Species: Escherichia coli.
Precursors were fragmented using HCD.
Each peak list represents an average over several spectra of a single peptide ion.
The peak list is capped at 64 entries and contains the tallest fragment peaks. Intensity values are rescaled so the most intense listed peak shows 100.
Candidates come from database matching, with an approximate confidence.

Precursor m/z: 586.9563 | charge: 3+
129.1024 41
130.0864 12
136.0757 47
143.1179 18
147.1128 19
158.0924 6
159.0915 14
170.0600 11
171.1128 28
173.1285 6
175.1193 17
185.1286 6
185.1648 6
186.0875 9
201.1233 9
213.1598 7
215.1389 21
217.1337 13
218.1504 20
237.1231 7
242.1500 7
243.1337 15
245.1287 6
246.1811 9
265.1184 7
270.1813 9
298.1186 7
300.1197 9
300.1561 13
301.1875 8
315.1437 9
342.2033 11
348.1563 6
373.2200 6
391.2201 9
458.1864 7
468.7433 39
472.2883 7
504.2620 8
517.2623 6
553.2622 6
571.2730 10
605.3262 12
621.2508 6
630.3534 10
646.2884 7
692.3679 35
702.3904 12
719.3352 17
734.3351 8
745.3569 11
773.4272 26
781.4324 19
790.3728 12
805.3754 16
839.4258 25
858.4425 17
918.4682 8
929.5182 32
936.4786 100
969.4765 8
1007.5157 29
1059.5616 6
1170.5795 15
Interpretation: IGTDTTYAPFSSKDAKG
Est. probability: 90%
Not ruled out: none close
PTMs: none
Formula: C77H119N19O28
Monoisotopic mass: 1757.8472 Da
Matched intensity: 41%
Cleavages seen: 6 of 16
Source protein: Lysine/arginine/ornithine-binding periplasmic protein (argT, P09551)
Residues the ladder does not order: I1-G2, T3-T6, F10-S11, S12-G17
Ion assignments:
605.3262: y6
839.4258: y8
936.4786: y9
468.7433: y9 2+
1007.5157: y10
504.2620: y10 2+
1170.5795: y11
171.1128: b2
918.4682: y9-H2O
571.2730: b6-H2O
734.3351: b7-H2O
805.3754: b8-H2O
143.1179: a2
217.1337: PF-CO internal
237.1231: TY-CO internal
245.1287: PF internal
265.1184: TY internal
136.0757: Imm-Y